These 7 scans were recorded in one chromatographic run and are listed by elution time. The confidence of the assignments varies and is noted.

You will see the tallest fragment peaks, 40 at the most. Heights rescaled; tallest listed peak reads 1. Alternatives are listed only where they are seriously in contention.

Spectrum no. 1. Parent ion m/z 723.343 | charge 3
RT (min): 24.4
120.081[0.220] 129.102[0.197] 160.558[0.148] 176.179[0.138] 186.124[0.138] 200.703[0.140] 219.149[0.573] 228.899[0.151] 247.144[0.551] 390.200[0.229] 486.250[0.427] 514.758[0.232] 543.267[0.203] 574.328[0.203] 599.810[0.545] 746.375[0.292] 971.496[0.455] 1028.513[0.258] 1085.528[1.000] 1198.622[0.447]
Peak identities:
| m/z | ion |
|---|---|
| 120.081 | imm(F) |
| 514.758 | b8++ |
| 543.267 | b9++ |
| 1028.513 | b8 |
| 1085.528 | b9 |
Call: (pyro)-QLLYKHFDGSYSTFGEHR [low]
Precursor neutral mass: 2167.007 Da

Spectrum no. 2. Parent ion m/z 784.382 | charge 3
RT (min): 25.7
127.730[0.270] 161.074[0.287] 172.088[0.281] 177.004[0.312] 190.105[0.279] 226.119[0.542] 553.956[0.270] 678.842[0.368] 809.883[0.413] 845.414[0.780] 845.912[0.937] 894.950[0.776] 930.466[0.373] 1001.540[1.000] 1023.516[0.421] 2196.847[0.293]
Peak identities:
| m/z | ion |
|---|---|
| 678.842 | y11++ |
| 809.883 | y13++ |
| 845.414 | y14++ |
| 845.912 | y14++ M+1 |
| 894.950 | y15++ |
| 930.466 | y16++ |
| 1023.516 | y18++ |
Call: FGTGEAVAFDNIDKAPEERER [high]
Protein match: Elongation factor Tu (tuf, A0A2A5TGZ6)
Precursor neutral mass: 2350.124 Da
Order not shown by the fragments: F1-T3, G4-E5, F9-D10, N11-R21

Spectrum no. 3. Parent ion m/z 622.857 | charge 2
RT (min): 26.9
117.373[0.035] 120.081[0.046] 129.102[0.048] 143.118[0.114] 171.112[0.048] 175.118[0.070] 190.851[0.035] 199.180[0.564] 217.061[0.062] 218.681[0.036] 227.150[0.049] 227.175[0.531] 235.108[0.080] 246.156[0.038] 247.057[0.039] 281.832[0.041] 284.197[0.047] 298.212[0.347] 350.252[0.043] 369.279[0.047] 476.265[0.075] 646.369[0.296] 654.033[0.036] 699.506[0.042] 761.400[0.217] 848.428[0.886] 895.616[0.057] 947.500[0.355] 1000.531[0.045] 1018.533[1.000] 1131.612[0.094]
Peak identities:
| m/z | ion |
|---|---|
| 143.118 | internal AV-CO |
| 171.112 | internal AV |
| 175.118 | y1 |
| 199.180 | a2 |
| 227.175 | b2 |
| 246.156 | y2 |
| 284.197 | internal LAV |
| 298.212 | b3 |
| 476.265 | y4 |
| 646.369 | y6 |
| 761.400 | y7 |
| 848.428 | y8 |
| 947.500 | y9 |
| 1000.531 | y10-H2O |
| 1018.533 | y10 |
| 1131.612 | y11 |
Call: ILAVSDGIMVAR [very high]
Protein match: Pyruvate kinase (pyk, A0A4P9C721)
Precursor neutral mass: 1243.699 Da
Order not shown by the fragments: G7-I8, M9-V10

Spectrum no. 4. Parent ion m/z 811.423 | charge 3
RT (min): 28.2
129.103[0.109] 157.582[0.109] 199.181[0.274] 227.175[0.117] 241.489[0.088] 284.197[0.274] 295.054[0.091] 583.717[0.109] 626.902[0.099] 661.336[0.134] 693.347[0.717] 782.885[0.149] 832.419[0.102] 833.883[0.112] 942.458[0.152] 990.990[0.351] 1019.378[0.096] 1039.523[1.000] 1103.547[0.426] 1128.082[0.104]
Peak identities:
| m/z | ion |
|---|---|
| 199.181 | a2 |
| 227.175 | b2 |
| 284.197 | b3 |
| 782.885 | y14++ |
| 832.419 | y15++ |
| 942.458 | y17++ |
| 990.990 | y18++ |
| 1039.523 | y19++ |
| 1103.547 | y21++ |
Call: LIGAPPGYVGYEEGGQLTEAVRR [high]
Protein match: Chaperone protein ClpB (clpB, A0A4P9C3N4)
Precursor neutral mass: 2431.247 Da
Order not shown by the fragments: G7-Y8, G10-R23

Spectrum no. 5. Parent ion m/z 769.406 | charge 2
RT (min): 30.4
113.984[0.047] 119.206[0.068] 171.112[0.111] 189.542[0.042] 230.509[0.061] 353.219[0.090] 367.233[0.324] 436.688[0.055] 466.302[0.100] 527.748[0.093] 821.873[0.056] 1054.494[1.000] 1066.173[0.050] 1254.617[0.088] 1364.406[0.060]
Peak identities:
| m/z | ion |
|---|---|
| 171.112 | b2 |
| 367.233 | b4-H2O |
| 466.302 | b5-H2O |
| 527.748 | y9++ |
| 1054.494 | y9 |
| 1254.617 | y11 |
Call: AVITVPAYFSDAQR [low]
Precursor neutral mass: 1536.797 Da

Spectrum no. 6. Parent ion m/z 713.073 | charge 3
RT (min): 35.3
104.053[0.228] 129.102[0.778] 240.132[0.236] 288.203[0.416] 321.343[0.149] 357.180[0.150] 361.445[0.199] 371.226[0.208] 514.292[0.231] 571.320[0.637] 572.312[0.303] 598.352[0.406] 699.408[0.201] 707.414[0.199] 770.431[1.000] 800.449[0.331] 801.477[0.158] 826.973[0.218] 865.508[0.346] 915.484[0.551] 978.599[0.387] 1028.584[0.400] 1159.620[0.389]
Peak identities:
| m/z | ion |
|---|---|
| 104.053 | imm(M) |
| 240.132 | b2-H2O |
| 288.203 | y2 |
| 371.226 | b3 |
| 514.292 | y4 |
| 571.320 | y5 |
| 598.352 | b5 |
| 699.408 | y6 |
| 770.431 | y14++ |
| 800.449 | y7 |
| 826.973 | y15++ |
| 865.508 | b8 |
| 915.484 | y8 |
| 978.599 | b9 |
| 1028.584 | y9 |
| 1159.620 | y10 |
Call: KELNIPVALMLDTKGPEIR [very high]
Protein match: Pyruvate kinase (pyk, A0A4P9C721)
Precursor neutral mass: 2136.197 Da
Order not shown by the fragments: K1-L3, P6-A8, P16-E17, I18-R19

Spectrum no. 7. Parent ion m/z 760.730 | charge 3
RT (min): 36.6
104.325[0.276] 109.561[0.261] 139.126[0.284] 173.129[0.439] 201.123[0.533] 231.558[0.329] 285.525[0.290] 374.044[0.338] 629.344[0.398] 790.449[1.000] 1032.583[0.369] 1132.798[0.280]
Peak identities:
| m/z | ion |
|---|---|
| 173.129 | a2 |
| 201.123 | b2 |
| 629.344 | y11++ |
| 790.449 | y7 |
| 1032.583 | y9 |
Call: VTIDDKSYTPQEISAMILQK [low]
Precursor neutral mass: 2279.168 Da

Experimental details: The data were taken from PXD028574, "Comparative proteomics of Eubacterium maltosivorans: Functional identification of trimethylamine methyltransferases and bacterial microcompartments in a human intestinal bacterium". The sample under study is from Eubacterium maltosivorans. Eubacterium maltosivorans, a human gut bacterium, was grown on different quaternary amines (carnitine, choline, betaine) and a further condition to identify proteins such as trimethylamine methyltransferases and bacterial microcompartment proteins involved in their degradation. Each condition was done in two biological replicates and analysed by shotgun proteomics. Experimental condition: material: cells; medium: basal medium with 2.5 g/L peptone and 2.5 g/L yeast extract; time: late exponential phase. Enzyme used for proteolysis: trypsin. MS/MS on Orbitrap Exploris 480, fragmentation by HCD.